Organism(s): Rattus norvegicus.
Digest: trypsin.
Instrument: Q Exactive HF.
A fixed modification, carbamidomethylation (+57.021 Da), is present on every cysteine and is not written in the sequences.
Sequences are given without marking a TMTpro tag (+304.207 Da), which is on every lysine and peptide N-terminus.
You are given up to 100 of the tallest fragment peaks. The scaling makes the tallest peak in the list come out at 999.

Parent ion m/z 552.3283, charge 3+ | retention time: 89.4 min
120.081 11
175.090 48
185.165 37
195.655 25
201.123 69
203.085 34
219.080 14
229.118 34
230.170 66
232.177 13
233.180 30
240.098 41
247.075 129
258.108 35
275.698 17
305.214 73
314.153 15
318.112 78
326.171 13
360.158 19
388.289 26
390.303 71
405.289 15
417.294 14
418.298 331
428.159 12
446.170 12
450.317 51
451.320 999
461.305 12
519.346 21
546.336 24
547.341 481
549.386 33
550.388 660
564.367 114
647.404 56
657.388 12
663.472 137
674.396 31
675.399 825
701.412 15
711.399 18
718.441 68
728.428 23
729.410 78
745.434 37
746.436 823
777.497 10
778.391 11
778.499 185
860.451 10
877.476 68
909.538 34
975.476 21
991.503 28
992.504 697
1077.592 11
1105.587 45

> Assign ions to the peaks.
{"451.320": "y1 +K", "550.388": "y2 +V", "275.698": "y2++", "663.472": "y3 +L", "778.499": "y4 +D", "909.538": "y5 +M", "418.298": "b1 +I", "547.341": "b2 +E", "675.399": "b3 +Q", "746.436": "b4 +A", "877.476": "b5 +M", "992.504": "b6 +D", "1105.587": "b7 +L", "657.388": "b3-H2O", "728.428": "b4-H2O", "729.410": "b4-NH3", "860.451": "b5-NH3", "975.476": "b6-NH3", "390.303": "a1", "519.346": "a2", "647.404": "a3", "718.441": "a4", "1077.592": "a7", "175.090": "internal AM-CO", "201.123": "internal DL-CO", "203.085": "internal AM", "219.080": "internal MD-CO", "229.118": "internal DL", "240.098": "internal EQ-H2O", "247.075": "internal MD", "258.108": "internal EQ", "318.112": "internal AMD", "360.158": "internal MDL", "446.170": "internal QAMD", "305.214": "tag ion"}

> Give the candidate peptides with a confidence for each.
* IEQAMDLVK | 99%

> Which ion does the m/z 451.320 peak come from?
The peak at m/z 451.320 is assigned to y1, which represents the last residue (K), charge 1+.